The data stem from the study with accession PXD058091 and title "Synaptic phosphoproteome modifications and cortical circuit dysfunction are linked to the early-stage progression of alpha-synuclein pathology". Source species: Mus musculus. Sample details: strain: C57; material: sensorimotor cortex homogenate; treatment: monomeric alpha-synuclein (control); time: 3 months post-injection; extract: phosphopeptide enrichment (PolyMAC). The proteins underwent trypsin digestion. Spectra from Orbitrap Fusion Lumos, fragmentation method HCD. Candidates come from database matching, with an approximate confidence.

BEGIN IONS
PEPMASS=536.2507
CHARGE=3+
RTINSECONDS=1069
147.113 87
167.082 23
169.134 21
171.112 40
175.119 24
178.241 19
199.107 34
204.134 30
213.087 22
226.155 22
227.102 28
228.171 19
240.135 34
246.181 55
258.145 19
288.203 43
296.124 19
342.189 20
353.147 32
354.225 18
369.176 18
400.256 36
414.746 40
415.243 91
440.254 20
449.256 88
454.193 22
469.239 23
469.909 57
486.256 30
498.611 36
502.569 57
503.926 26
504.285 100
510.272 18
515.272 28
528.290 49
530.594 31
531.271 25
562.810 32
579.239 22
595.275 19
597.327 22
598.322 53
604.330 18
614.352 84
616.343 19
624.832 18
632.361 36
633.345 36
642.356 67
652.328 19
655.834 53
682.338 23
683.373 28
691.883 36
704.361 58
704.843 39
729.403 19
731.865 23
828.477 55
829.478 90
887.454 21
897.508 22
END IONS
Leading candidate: TPDAS(ph)PEPKDQTLK
Match confidence: 99%
Molecular formula: C65H108N17O28P
Precursor mass error: +1.0 ppm
Matched intensity: 31%
Cleavages seen: 6 of 13
Source protein: 26S proteasome non-ATPase regulatory subunit 1 (Psmd1, Q3TXS7)
Species: Mus musculus
Observed mass: 1605.730 Da
Order taken from the database: D3-S5, P6-E7, P8-K9, D10-L13
Interpreted peaks: 147.113 y1; 171.112 a2; 199.107 b2; 296.124 b3-H2O; 415.243 y7(2+); 454.193 b5-H3PO4; 469.239 internal-PKDQ; 502.569 y13(3+); 528.290 y9(2+); 598.322 y11-H3PO4(2+); 604.330 y5; 655.834 y12-H3PO4(2+); 683.373 internal-PKDQTL; 704.361 y13-H3PO4(2+); 829.478 y7